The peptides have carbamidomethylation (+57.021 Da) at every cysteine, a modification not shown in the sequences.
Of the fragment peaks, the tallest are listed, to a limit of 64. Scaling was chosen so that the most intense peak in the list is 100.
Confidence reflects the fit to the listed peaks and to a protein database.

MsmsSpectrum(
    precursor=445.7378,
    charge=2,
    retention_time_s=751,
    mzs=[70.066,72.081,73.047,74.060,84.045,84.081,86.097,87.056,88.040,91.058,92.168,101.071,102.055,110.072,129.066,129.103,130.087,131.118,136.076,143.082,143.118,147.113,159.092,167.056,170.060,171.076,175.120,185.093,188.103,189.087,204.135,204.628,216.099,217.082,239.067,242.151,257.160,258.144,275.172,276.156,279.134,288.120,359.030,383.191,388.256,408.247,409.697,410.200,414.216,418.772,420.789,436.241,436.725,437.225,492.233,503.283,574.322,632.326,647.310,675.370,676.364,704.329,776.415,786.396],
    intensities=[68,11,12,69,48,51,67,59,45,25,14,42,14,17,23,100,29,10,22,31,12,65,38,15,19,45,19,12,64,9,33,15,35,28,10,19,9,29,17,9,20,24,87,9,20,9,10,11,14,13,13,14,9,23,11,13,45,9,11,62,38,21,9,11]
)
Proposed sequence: NTTADLQK
Estimated probability: 99%
Calculated mass: 889.4505 Da; Precursor mass error: +11.8 ppm; Bonds covered: 7 of 7; Precursor neutral mass: 889.461 Da
Explained peaks: 129.10: y1-H2O, 74.06: imm. T, 86.10: imm. L/I, 147.11: y1, 188.10: a2, 675.37: y6, 87.06: a1, 84.08: imm. K-NH3, 84.05: imm. Q-NH3, 88.04: imm. D, 574.32: y5, 101.07: imm. Q, 216.10: b2, 258.14: y2-NH3, 130.09: y1-NH3, 288.12: TAD internal, 437.23: precursor-NH3^2, 388.26: y3, 275.17: y2, 503.28: y4, 257.16: y2-H2O, 776.42: y7, 436.73: precursor-H2O^2

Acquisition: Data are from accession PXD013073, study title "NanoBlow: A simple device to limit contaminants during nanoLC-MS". The sample analysed here came from Mus musculus. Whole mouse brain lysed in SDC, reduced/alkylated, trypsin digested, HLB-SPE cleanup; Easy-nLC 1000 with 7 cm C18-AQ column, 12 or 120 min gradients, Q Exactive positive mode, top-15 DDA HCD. Sample conditions: material: brain tryptic digest; dose: 100 ng peptide injected. Digestion protease: trypsin. These are HCD spectra acquired on Q Exactive.